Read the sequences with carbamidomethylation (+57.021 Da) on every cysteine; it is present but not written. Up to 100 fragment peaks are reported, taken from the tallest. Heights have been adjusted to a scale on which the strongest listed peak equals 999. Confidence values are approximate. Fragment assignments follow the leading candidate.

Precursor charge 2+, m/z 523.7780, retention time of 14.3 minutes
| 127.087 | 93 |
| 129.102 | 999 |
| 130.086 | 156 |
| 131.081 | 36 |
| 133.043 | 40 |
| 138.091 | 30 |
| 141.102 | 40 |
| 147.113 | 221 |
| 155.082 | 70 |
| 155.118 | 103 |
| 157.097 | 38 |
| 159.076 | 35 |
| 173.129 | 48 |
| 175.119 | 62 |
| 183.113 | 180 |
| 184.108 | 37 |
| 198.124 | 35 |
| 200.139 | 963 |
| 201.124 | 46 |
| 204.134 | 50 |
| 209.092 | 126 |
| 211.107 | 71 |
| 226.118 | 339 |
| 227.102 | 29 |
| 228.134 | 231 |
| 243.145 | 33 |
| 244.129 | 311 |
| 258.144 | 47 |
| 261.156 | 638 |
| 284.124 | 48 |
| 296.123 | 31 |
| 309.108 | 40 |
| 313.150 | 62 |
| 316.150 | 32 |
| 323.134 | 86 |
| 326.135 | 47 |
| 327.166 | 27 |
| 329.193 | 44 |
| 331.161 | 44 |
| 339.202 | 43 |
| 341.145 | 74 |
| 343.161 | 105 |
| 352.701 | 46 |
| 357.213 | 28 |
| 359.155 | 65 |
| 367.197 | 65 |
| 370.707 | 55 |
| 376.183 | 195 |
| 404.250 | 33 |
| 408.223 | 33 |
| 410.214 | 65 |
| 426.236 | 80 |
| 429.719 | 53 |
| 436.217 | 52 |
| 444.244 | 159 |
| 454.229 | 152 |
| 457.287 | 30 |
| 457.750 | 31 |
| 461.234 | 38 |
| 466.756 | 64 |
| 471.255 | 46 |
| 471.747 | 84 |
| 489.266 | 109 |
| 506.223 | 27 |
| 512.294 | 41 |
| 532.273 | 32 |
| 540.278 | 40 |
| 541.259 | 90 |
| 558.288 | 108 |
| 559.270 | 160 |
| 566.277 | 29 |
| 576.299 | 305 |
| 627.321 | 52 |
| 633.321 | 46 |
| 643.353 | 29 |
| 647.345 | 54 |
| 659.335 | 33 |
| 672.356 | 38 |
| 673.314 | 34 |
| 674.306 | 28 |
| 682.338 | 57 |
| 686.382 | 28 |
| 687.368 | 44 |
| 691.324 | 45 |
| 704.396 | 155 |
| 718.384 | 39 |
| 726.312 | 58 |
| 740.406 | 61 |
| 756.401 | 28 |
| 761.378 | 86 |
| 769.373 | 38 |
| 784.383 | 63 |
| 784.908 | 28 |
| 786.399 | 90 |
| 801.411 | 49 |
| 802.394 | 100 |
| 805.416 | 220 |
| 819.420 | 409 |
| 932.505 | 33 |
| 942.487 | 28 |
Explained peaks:
ion	m/z
y1-H2O	129.102
y1-NH3	130.086
y1	147.113
internal-SI-CO	173.129
internal-SI-H2O	183.113
a2	200.139
internal-SI	201.124
b2-NH3	211.107
b2	228.134
y2-H2O	243.145
y2-NH3	244.129
y2	261.156
internal-DKS-H2O	313.150
internal-SID	316.150
b3-NH3	326.135
internal-DKS	331.161
b3	343.161
y6²⁺	352.701
internal-LDK	357.213
y3-NH3	359.155
y3	376.183
y7²⁺	410.214
internal-LDKS	444.244
b4-NH3	454.229
y8-H2O²⁺	457.750
y8²⁺	466.756
b4	471.255
y4	489.266
b5-H2O	540.278
b5-NH3	541.259
b5	558.288
y5-NH3	559.270
y5	576.299
y6-H2O	686.382
y6-NH3	687.368
y6	704.396
b7-NH3	769.373
b7	786.399
y7-H2O	801.411
y7-NH3	802.394
y7	819.420
y8	932.505
Best hit: NLDKSIDNK
ID confidence: 70%
Alternative assignments: NLDKSIN[Deamidated]NK (confidence 20%)

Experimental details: Source species: Homo sapiens. Conditions of this sample: clinical group: histologically normal; time: fetal; material: ovary; extract: basic reversed-phase peptide fractionation; method: basic reversed-phase fractionation, LTQ Orbitrap Elite; fraction: 09. Proteolytic enzyme: trypsin. Method used for fragmentation: HCD.